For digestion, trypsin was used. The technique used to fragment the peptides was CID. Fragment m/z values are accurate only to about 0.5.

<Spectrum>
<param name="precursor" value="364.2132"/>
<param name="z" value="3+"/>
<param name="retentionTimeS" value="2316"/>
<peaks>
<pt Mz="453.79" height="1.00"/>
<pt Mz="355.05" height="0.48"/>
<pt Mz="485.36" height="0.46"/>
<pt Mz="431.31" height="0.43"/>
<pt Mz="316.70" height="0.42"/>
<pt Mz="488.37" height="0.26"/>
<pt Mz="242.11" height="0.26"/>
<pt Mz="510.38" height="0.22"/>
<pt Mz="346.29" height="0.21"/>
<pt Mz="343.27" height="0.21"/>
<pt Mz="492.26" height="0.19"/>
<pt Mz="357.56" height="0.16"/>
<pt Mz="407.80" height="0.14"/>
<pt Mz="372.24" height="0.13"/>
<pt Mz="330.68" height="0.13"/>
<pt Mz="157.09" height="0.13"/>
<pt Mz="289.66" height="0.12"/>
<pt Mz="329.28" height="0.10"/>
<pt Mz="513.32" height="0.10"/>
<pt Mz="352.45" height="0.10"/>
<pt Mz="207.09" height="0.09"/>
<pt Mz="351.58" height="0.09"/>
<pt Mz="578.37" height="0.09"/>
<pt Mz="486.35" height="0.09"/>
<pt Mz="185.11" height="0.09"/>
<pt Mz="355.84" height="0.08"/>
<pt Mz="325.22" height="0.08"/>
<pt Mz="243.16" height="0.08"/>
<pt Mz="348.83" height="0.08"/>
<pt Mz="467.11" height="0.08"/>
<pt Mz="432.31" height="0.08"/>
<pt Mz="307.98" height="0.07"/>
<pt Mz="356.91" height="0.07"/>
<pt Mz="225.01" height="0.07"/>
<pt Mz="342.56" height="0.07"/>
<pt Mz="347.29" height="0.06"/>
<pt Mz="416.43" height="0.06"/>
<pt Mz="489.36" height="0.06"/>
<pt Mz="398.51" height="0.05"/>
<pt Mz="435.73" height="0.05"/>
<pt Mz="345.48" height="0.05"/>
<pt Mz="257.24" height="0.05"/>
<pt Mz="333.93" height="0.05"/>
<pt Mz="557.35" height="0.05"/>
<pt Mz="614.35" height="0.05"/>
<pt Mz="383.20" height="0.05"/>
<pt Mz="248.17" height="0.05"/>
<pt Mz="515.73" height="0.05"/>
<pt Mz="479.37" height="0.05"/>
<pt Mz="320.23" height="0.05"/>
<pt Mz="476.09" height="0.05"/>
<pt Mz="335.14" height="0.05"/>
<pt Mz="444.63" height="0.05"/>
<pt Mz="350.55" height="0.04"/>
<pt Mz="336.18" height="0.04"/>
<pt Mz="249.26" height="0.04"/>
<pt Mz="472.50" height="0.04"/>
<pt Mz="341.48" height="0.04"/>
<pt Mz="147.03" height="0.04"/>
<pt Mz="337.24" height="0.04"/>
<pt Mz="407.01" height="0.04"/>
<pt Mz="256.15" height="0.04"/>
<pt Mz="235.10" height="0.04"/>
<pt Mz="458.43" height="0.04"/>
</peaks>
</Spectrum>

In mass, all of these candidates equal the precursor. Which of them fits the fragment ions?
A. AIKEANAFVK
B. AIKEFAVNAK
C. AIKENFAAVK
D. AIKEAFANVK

(D)
b and y ions that find a matching peak: 11 for A, 9 for B, 8 for C and 13 for D.

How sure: secure
What each peak is:
* 157.09 = a2 or b3^2
* 185.11 = b2
* 289.66 = y5^2
* 325.22 = y6^2
* 330.68 = b6^2
* 343.27 = y3-17
* 431.31 = y4
* 432.31 = y4 isotope
* 453.79 = y8^2
* 510.38 = y9^2
* 513.32 = b5
* 578.37 = y5